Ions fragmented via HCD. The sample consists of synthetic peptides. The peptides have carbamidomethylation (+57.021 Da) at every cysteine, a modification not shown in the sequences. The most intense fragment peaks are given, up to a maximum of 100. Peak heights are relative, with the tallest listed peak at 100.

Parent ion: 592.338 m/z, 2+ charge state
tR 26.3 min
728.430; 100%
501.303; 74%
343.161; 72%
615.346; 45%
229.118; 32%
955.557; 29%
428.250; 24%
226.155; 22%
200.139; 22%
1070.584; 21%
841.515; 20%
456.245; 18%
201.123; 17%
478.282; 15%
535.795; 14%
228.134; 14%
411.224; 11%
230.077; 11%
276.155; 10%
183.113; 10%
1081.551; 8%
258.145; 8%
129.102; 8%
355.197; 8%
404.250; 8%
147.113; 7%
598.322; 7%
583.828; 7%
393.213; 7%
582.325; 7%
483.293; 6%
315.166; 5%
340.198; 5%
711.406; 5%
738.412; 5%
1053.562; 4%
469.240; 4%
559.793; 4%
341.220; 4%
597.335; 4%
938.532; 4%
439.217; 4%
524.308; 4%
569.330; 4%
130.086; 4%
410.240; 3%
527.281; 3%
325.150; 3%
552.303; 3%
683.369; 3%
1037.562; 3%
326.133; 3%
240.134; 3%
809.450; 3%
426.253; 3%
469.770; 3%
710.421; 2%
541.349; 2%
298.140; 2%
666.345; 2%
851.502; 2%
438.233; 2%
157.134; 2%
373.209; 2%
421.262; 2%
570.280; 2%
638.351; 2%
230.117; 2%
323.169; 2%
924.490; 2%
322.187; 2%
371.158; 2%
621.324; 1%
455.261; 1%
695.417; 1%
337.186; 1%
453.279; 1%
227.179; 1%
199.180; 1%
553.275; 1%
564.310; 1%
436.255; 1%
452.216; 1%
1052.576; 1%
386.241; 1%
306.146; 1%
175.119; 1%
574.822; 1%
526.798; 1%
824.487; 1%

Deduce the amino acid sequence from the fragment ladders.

The precursor at m/z 592.338 with charge 2+ has a neutral mass of 1182.661 Da.

From a start of water plus a proton (19.018), the y ions read from the C-terminal end:
y1 147.113: +128.095 = K
y2 276.155: +129.042 = E
y3 404.250: +128.095 = K
y4 501.303: +97.053 = P
y5 615.346: +114.043 = N
y6 728.430: +113.084 = L/I
y7 841.515: +113.085 = L/I
y8 955.557: +114.042 = N
y9 1070.584: +115.027 = D
MH+ - last y ion: 113.08 = L/I

b ions: N-terminus first, starting mass one proton (1.007):
b2 229.118: +228.111 = a mass that would fit D + L/I, or E + V, or M + P
b3 343.161: +114.043 = N
b4 456.245: +113.084 = L/I
b5 569.330: +113.085 = L/I
b6 683.369: +114.039 = N
b ion 1037.562: +354.193 = a stretch of undetermined residues
Between the last b ion and the whole peptide (MH+ - H2O): 128.10 = K

The matching sequence is LDNILNPKEK, which has a calculated mass of 1182.661 Da. The mass differences alone cannot distinguish L from I.

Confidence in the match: 99%
Peak labels: 147.113 [y1], 276.155 [y2], 404.250 [y3], 501.303 [y4], 615.346 [y5], 728.430 [y6], 841.515 [y7], 421.262 [y7^2], 955.557 [y8], 478.282 [y8^2], 1070.584 [y9], 535.795 [y9^2], 229.118 [b2], 343.161 [b3], 456.245 [b4], 569.330 [b5], 683.369 [b6], 1037.562 [b9], 129.102 [y1-18], 130.086 [y1-17], 258.145 [y2-18], 386.241 [y3-18], 483.293 [y4-18], 597.335 [y5-18], 598.322 [y5-17], 710.421 [y6-18], 711.406 [y6-17], 824.487 [y7-17], 938.532 [y8-17], 469.770 [y8-17^2], 1052.576 [y9-18], 1053.562 [y9-17], 527.281 [y9-17^2], 325.150 [b3-18], 326.133 [b3-17], 438.233 [b4-18], 439.217 [b4-17], 552.303 [b5-17], 666.345 [b6-17], 201.123 [a2], 315.166 [a3], 428.250 [a4], 583.828 [prec-17^2], 200.139 [int. NI-28], 226.155 [int. PK], 228.134 [int. NI], 230.077 [int. DN], 337.186 [int. PKE-18], 340.198 [int. NPK], 341.220 [int. NIL], 355.197 [int. PKE], 453.279 [int. LNPK], 455.261 [int. NILN], 469.240 [int. NPKE]